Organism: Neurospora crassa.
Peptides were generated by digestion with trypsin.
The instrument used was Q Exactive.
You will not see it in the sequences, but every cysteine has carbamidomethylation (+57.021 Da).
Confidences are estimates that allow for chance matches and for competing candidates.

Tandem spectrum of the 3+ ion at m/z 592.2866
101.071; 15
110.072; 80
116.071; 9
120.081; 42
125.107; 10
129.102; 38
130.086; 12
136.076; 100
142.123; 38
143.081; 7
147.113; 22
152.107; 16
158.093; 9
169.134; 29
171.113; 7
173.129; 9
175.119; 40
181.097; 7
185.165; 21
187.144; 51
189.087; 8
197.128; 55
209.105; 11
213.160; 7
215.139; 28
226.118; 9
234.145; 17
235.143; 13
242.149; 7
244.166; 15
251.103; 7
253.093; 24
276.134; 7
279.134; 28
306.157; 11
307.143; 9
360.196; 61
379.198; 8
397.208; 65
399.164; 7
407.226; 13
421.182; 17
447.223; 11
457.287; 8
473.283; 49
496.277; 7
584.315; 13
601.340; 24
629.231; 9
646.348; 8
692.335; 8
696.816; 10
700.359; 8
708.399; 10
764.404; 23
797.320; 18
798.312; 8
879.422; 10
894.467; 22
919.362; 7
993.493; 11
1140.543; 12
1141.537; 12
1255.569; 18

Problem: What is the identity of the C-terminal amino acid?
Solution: It is arginine (R).

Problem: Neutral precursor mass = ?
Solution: 1773.838 Da, from (m/z − 1.00728) × 3.

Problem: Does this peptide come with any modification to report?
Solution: Negative.

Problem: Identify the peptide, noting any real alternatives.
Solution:
1. LTPAHDFNDYQLGQR: secure, 99%

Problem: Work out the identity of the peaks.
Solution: y1 = 175.119, y3 = 360.196, y4 = 473.283, y5 = 601.340, y6 = 764.404, y9 = 1140.543, y10 = 1255.569, y11²⁺ = 696.816, b2 = 215.139, y1-NH3 = 158.093, y5-NH3 = 584.315, b2-H2O = 197.128, a2 = 187.144, internal LG = 171.113, internal AH = 209.105, internal QL = 242.149, internal HD = 253.093, internal PAH = 306.157, internal PAHD = 421.182, immonium Q = 101.071, immonium H = 110.072, immonium F = 120.081, immonium Y = 136.076, y9 isotope = 1141.537

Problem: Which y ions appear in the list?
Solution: y1, y3, y4, y5, y6, y9, y10 and y11.

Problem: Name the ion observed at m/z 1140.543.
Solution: The ion observed at m/z 1140.543 is y9. It represents the last 9 residues (FNDYQLGQR), charge 1+.

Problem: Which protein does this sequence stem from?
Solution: Valine--tRNA ligase, mitochondrial (cyt-20, P28350), residues 425 to 439.